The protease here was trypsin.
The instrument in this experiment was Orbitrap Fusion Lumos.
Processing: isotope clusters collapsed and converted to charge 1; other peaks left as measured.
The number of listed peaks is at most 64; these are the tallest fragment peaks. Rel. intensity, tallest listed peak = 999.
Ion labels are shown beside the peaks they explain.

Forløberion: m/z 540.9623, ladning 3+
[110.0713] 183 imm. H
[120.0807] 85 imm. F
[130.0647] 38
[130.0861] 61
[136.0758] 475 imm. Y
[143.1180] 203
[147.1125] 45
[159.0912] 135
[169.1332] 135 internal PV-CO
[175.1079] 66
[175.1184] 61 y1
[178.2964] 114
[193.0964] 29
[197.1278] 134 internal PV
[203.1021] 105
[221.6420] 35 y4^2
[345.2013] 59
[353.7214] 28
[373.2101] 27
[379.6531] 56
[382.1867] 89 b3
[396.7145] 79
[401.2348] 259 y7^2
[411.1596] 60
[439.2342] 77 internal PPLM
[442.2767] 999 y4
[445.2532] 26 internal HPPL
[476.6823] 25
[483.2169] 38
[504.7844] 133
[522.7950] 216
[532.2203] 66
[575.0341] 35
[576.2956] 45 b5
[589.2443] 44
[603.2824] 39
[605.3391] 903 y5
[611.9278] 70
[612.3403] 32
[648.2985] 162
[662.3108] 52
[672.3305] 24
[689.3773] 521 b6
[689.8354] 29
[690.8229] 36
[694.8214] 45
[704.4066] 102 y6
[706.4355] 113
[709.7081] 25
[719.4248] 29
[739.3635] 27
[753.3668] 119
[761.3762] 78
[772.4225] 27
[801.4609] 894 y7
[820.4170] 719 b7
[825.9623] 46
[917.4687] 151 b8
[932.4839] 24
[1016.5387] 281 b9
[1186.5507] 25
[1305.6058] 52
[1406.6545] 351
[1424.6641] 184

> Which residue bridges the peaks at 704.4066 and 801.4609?
Subtraction gives 97.0543, which matches the residue mass of proline (P) (97.0528).

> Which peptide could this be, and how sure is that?
1) FPHPPLMPVYPVAR	99%

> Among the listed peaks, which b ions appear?
b3, b5, b6, b7, b8 and b9.

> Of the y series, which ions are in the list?
y1, y4, y5, y6 and y7.

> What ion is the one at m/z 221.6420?
m/z 221.6420 is identified as y4^2, representing the last 4 residues (PVAR), charge 2+.

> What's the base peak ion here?
The identity of the m/z 442.2767 peak is y4: the last 4 residues (PVAR), charge 1+.